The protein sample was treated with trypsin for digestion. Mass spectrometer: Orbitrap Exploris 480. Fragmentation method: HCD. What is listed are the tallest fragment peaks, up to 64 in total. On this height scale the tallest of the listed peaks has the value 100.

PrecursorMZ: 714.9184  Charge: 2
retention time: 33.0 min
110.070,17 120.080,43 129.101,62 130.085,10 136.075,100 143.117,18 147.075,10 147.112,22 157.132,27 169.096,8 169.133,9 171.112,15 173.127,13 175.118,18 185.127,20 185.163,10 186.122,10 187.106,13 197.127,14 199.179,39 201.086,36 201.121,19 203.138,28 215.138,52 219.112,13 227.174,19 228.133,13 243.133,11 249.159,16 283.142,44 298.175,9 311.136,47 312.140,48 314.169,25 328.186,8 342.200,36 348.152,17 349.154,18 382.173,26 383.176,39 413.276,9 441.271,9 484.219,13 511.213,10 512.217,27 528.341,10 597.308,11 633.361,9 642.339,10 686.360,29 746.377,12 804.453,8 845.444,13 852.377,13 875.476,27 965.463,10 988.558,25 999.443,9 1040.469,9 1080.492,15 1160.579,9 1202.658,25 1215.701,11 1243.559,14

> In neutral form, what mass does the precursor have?
1427.822 Da. Working: subtract the proton mass 1.00728 from the m/z, then multiply by 2.

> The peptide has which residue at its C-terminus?
It is lysine (K).

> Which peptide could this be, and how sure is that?
1) LIDVIAEKAELSK (near certain, 99%)

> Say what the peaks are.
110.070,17[?] 120.080,43[?] 129.101,62[y1-18] 130.085,10[y1-17] 136.075,100[?] 143.117,18[?] 147.075,10[?] 147.112,22[y1] 157.132,27[?] 169.096,8[?] 169.133,9[?] 171.112,15[?] 173.127,13[?] 175.118,18[?] 185.127,20[?] 185.163,10[?] 186.122,10[?] 187.106,13[?] 197.127,14[?] 199.179,39[a2] 201.086,36[?] 201.121,19[?] 203.138,28[?] 215.138,52[?] 219.112,13[?] 227.174,19[b2] 228.133,13[?] 243.133,11[?] 249.159,16[?] 283.142,44[?] 298.175,9[?] 311.136,47[?] 312.140,48[?] 314.169,25[?] 328.186,8[?] 342.200,36[b3] 348.152,17[?] 349.154,18[?] 382.173,26[?] 383.176,39[?] 413.276,9[?] 441.271,9[b4] 484.219,13[?] 511.213,10[?] 512.217,27[?] 528.341,10[?] 597.308,11[?] 633.361,9[?] 642.339,10[?] 686.360,29[?] 746.377,12[?] 804.453,8[?] 845.444,13[?] 852.377,13[?] 875.476,27[y8] 965.463,10[?] 988.558,25[y9] 999.443,9[?] 1040.469,9[?] 1080.492,15[?] 1160.579,9[?] 1202.658,25[y11] 1215.701,11[?] 1243.559,14[?]

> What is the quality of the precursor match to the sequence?
Theory gives m/z 714.9190; the error is then -0.9 ppm.

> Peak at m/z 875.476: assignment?
That's y8 at m/z 875.476, in other words the last 8 residues (AEKAELSK), charge 1+.

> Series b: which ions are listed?
b2, b3 and b4.

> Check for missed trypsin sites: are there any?
Total missed: 1 (after K8).